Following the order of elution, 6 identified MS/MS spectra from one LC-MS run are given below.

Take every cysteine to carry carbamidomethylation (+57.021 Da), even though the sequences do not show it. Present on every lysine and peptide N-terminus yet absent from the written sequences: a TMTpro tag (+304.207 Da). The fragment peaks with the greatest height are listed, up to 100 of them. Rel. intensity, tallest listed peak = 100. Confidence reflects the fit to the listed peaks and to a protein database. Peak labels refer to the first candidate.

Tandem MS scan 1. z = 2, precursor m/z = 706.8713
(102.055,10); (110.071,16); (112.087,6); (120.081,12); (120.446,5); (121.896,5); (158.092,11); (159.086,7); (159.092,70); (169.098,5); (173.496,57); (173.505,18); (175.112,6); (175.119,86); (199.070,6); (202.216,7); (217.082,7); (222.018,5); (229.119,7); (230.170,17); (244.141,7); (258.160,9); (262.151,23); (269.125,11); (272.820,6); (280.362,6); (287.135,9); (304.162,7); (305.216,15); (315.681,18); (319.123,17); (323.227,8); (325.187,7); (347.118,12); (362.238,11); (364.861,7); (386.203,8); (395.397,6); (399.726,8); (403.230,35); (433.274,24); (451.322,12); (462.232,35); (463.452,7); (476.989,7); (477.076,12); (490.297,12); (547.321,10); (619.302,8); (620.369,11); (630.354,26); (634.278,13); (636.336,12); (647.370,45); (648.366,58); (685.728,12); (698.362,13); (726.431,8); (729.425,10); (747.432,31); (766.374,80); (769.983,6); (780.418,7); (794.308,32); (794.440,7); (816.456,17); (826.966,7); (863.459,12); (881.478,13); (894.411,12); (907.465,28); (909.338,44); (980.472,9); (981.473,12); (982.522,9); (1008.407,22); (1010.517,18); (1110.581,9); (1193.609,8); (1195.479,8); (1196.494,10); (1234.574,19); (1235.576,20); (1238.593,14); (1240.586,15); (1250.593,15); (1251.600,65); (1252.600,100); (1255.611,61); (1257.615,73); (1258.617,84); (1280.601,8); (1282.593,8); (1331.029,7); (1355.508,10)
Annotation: y1 +R = 175.12, y2 +E = 304.16, y3 +V = 403.23, y5 +SE = 619.30, y6 +F = 766.37, y8 +VD = 980.47, b1 +Q = 433.27, b3 +VD = 647.37, b4 +F = 794.44, b5 +S = 881.48, b6 +E = 1010.52, y1-NH3 = 158.09, y2-NH3 = 287.14, y3-NH3 = 386.20, b5-H2O = 863.46, a6 = 982.52, precursor-NH3++ = 698.36, immonium E = 102.06, immonium R-NH3 = 112.09, immonium F = 120.08, whole tag = 305.22
Match: QVDFSEVER - near certain
Precursor mass error: +0.9 ppm
Measured neutral mass: 1411.728 Da

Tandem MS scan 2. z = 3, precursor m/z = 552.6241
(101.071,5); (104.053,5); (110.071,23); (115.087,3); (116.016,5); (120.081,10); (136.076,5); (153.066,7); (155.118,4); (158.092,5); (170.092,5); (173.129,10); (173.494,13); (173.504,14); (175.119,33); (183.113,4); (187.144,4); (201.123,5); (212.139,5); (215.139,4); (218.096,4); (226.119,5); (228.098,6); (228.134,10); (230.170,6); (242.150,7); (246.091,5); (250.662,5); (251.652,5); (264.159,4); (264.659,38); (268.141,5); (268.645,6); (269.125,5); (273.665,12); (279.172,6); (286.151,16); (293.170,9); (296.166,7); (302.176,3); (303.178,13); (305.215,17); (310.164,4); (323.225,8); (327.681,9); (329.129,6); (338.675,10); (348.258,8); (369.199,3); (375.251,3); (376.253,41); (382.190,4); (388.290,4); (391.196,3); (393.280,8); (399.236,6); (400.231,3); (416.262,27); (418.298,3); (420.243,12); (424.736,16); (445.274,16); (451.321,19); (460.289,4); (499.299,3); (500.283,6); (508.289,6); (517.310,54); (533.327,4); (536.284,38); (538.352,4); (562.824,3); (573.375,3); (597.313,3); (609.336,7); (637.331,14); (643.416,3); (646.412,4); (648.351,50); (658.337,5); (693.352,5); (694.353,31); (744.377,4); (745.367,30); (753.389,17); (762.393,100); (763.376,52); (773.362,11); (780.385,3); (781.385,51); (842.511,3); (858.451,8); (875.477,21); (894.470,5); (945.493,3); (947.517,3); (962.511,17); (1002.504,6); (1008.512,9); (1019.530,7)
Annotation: y1 +R = 175.12, y2 +Q = 303.18, y3 +L = 416.26, y4 +T = 517.31, y5 +M = 648.35, y6 +N = 762.39, y7 +L = 875.48, y8 +S = 962.51, y9 +G = 1019.53, b1 +A = 376.25, b2 +C = 536.28, b3 +T = 637.33, b4 +G = 694.35, b5 +S = 781.39, b6 +L = 894.47, b7 +N = 1008.51, y1-NH3 = 158.09, y2-NH3 = 286.15, y3-NH3 = 399.24, y4-H2O = 499.30, y4-NH3 = 500.28, y6-H2O = 744.38, y6-NH3 = 745.37, y7-NH3 = 858.45, y8-NH3 = 945.49, y9-NH3 = 1002.50, b5-H2O = 763.38, a1 = 348.26, a2 = 508.29, a3 = 609.34, a5 = 753.39, int(SL-CO) = 173.13, int(SL-H2O) = 183.11, int(TL-CO) = 187.14, int(SL) = 201.12, int(TL) = 215.14, int(NM-CO) = 218.10, int(LN) = 228.13, int(LQ) = 242.15, int(NM) = 246.09, immonium Q = 101.07, immonium M = 104.05, whole tag = 305.22
Match: ACTGSLNMTLQR - near certain
Precursor mass error: +3.0 ppm
Measured neutral mass: 1654.850 Da

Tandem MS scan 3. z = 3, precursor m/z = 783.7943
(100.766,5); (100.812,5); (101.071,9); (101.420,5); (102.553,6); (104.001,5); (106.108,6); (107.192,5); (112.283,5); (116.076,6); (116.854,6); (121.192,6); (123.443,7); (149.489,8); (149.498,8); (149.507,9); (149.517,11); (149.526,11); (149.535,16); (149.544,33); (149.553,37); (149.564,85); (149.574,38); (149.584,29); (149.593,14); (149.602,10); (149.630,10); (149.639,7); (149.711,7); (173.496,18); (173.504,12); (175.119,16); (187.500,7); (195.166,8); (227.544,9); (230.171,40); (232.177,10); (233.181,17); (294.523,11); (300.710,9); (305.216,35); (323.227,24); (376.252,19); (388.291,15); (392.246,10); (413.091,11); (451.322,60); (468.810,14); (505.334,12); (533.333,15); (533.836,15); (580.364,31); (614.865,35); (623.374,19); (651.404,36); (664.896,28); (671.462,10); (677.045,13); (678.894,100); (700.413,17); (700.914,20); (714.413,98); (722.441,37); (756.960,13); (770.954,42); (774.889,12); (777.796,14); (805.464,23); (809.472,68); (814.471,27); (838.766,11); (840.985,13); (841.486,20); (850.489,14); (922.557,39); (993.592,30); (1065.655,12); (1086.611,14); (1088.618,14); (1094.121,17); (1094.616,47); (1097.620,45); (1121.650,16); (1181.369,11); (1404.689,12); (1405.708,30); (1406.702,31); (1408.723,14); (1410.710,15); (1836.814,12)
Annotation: y1 +K = 451.32, y2 +E = 580.36, y3 +A = 651.40, y4 +A = 722.44, y5 +S = 809.47, y6 +L = 922.56, y7 +A = 993.59, y8 +Q = 1121.65, b1 +A = 376.25, b3++ +KQ = 468.81, b4 +E = 1065.66, b4++ = 533.33, b5++ +Y = 614.87, b6++ +Q = 678.89, b7++ +A = 714.41, b8++ +L = 770.95, b9++ +S = 814.47, b9-H2O++ = 805.46, b10-H2O++ = 840.99, precursor-H2O+++ = 777.80, immonium Q = 101.07, whole tag = 305.22, b4++ M+1 = 533.84, b10-H2O++ M+1 = 841.49
Match: AKQEYQALSAAEK - near certain
Precursor mass error: +3.8 ppm
Measured neutral mass: 2348.361 Da

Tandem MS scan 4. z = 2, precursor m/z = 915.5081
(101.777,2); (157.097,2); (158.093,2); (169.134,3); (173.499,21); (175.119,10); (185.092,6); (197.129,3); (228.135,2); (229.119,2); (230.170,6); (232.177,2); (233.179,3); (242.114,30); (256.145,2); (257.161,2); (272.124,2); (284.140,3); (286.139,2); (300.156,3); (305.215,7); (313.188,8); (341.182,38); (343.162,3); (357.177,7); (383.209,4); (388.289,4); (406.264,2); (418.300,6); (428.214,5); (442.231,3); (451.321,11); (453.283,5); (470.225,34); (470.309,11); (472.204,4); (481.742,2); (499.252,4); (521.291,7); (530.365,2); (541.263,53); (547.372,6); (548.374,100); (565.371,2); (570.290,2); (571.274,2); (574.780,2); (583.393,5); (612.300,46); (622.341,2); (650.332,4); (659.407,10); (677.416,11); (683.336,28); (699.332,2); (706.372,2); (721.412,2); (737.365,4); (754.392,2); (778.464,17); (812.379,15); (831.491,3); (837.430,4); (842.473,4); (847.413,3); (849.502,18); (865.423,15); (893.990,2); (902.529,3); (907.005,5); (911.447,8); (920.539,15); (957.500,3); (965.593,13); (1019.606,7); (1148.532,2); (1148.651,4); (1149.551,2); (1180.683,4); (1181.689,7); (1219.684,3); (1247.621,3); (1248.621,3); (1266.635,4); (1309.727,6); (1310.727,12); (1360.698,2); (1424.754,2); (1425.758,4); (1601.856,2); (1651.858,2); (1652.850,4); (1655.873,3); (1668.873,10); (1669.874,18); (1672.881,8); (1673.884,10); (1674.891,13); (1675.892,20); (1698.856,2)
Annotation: y1 +R = 175.12, y4 +PVV = 470.31, y5 +L = 583.39, y8 +PWV = 965.59, y10 +SQ = 1180.68, y11 +E = 1309.73, y12 +D = 1424.75, b1 +T = 406.26, b2 +D = 521.29, b3 +E = 650.33, b4 +S = 737.37, b5 +Q = 865.42, b8 +PWV = 1247.62, b9 +L = 1360.70, y1-NH3 = 158.09, y2-NH3 = 257.16, y4-NH3 = 453.28, b5-H2O = 847.41, a3 = 622.34, a5 = 837.43, whole tag = 305.22, b8 M+1 = 1248.62, y12 M+1 = 1425.76
Match: TDESQPWVLPVVR - very likely
Precursor mass error: +0.5 ppm
Measured neutral mass: 1829.002 Da

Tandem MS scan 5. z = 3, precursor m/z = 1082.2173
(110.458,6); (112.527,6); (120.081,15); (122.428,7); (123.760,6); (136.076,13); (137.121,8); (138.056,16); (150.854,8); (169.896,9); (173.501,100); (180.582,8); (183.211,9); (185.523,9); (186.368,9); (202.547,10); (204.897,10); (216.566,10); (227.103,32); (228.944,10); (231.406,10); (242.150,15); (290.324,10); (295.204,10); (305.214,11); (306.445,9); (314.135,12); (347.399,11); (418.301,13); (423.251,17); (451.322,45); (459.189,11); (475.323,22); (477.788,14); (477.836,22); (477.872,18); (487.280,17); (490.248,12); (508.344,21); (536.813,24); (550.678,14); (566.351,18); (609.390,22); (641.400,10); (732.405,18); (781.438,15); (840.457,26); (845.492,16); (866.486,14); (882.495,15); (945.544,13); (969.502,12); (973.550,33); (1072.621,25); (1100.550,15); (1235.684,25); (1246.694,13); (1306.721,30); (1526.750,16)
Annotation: y1 +K = 451.32, y2 +G = 508.34, y3 +T = 609.39, y5 +CA = 840.46, y6 +E = 969.50, y7 +M = 1100.55, y11 = 1526.75, b1 +L = 418.30, b2 +G = 475.32, b4 +PC = 732.41, b5 +L = 845.49, b6 +Q = 973.55, b7 +V = 1072.62, b8 +Y = 1235.68, b9 +A = 1306.72, int(SPE) = 314.14, immonium Y = 136.08, whole tag = 305.21
Match: LGPCLQVYAPEVSPESIMECATGK - very likely
Precursor mass error: -5.4 ppm
Measured neutral mass: 3243.630 Da

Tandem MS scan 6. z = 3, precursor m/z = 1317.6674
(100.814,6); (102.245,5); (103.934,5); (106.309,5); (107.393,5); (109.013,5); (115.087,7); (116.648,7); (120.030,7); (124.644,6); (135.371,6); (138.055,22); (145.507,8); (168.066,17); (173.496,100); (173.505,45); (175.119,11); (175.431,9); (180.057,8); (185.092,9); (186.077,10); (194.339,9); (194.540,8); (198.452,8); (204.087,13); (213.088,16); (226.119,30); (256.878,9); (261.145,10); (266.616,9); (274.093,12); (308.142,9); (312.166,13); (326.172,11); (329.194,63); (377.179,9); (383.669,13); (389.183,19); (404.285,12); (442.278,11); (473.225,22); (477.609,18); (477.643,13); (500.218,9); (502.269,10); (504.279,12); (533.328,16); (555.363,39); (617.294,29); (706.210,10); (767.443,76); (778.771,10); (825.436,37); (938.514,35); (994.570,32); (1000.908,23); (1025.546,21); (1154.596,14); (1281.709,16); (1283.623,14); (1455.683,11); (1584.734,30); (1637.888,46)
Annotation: y1 +R = 175.12, y3 +PG = 329.19, y4 +L = 442.28, y5 +L = 555.36, y7 +PD = 767.44, y9 +NI = 994.57, y12 +TSV = 1281.71, y16 = 1637.89, b1 +V = 404.29, b2 +E = 533.33, b4 +YE = 825.44, b5 +L = 938.51, b6 +S = 1025.55, b7 +E = 1154.60, b8 +E = 1283.62, b10 +GD = 1455.68, b11 +E = 1584.73, y3-NH3 = 312.17, int(PS) = 185.09, int(PD) = 213.09, int(PQ) = 226.12, int(DLP) = 326.17, int(PQY) = 389.18, int(PQYL) = 502.27, int(PQYLD) = 617.29
Match: VEYELSEEGDEPQYLDLPSTATSVNIPDLLPGR - near certain
Precursor mass error: +4.0 ppm
Measured neutral mass: 3949.980 Da

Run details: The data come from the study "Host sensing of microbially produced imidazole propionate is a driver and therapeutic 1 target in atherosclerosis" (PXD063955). Sample: Mus musculus. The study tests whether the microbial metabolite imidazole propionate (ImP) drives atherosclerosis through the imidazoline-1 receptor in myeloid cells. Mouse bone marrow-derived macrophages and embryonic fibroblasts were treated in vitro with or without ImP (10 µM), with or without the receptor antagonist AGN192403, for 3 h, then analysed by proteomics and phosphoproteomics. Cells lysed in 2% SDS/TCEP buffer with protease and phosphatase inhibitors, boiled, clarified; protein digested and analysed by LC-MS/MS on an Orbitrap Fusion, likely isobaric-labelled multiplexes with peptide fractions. The proteins were cleaved with trypsin. Peptides were fragmented with HCD and the spectra were recorded on Orbitrap Fusion.